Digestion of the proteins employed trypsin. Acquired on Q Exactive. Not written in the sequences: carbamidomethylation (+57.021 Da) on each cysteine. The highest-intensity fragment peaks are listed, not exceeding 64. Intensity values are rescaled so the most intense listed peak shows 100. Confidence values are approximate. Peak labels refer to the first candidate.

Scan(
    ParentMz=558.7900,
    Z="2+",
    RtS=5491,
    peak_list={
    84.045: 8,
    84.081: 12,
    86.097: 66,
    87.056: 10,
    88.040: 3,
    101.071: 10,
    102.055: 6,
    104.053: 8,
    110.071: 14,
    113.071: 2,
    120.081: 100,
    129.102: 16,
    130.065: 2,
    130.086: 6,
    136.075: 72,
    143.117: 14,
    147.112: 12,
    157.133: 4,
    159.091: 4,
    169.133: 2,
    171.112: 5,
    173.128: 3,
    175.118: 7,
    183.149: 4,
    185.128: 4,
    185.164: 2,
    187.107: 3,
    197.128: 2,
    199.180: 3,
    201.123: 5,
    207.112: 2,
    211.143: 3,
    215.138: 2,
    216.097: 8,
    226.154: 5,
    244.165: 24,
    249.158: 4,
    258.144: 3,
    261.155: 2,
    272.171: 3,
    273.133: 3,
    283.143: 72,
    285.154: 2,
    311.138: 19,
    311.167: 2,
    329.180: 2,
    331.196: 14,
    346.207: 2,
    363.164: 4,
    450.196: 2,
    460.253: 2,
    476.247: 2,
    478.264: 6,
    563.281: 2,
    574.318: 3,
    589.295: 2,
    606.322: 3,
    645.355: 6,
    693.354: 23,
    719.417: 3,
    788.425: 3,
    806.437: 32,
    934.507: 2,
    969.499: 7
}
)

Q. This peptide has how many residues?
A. It contains 9 residues.

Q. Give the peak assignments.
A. y1 +K (147.112), y2 +P (244.165), y3 +S (331.196), y4 +F (478.264), y5 +Q (606.322), y6 +S (693.354), y7 +L (806.437), y8 +Y (969.499), b2 +FY (311.138), y1-H2O (129.102), y1-NH3 (130.086), y2-H2O (226.154), y4-H2O (460.253), y5-NH3 (589.295), y7-H2O (788.425), y8-H2O++ (476.247), a2 (283.143), internal LS-CO (173.128), internal LS (201.123), internal SQ (216.097), internal LSQ (329.180), internal SQF (363.164), internal SQFS (450.196), Imm-Q-NH3 (84.045), Imm-K-NH3 (84.081), Imm-L/I (86.097), Imm-Q (101.071), Imm-F (120.081), Imm-Y (136.075)

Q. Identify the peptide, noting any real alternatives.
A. FYLSQFSPK (secure, 99%)

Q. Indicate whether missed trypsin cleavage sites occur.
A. No.

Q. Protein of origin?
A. Glycogen debranching enzyme (AGL, A0A671UFB2), residues 875 to 883.